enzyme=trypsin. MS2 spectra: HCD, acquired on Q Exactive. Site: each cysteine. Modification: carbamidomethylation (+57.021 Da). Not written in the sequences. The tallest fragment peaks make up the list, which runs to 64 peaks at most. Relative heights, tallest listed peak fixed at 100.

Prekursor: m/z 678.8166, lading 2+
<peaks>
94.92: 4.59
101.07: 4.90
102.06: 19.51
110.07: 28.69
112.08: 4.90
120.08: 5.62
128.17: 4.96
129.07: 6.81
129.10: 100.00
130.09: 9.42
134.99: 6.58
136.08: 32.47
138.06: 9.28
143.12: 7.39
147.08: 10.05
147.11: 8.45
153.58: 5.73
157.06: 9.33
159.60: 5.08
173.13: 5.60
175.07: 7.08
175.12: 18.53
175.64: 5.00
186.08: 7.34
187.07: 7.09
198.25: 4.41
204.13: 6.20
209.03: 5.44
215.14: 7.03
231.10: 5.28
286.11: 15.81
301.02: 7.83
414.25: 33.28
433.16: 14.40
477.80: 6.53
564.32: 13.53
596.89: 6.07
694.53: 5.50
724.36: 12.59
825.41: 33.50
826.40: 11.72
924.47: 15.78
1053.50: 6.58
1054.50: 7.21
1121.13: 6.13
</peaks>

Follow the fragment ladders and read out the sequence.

Precursor (2+) at m/z 678.8166: neutral mass 1355.619 Da.

The y series is read from the C-terminus and starts from water plus a proton (19.018):
y1 175.12: +156.10 = R
y? 564.32: +389.20 = a stretch of undetermined residues
y? 724.36: +160.04 = C(+57.02)
y? 825.41: +101.05 = T
y? 924.47: +99.06 = V
y? 1053.50: +129.03 = E
Whole peptide (MH+) minus the last y ion: 303.13 = perhaps M(+15.99) + R (order unknown)

b fragments, read from the N-terminus, starting with one proton (1.007):
b2 175.07: +174.06 = tentatively S + S
b4 433.16: +258.09 = tentatively E + E

From b 175.07, y 1053.50 and the neutral mass: 129.06 = E

These steps get as far as [gap 174.06]EEVTC[gap 389.20]R, leaving the gaps open.

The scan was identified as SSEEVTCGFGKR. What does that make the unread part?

174.06 Da is SS, whose residues add up to 174.064.
389.20 Da is GFGK, whose residues add up to 389.206.
The whole peptide comes to 1355.614 Da, against 1355.619 measured.

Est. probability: 0.99
Peak identities: 175.12 (y1), 564.32 (y5), 724.36 (y6), 825.41 (y7), 924.47 (y8), 1053.50 (y9), 175.07 (b2), 433.16 (b4), 157.06 (b2-H2O), 286.11 (b3-H2O), 147.08 (a2), 102.06 (imm(E)), 120.08 (imm(F))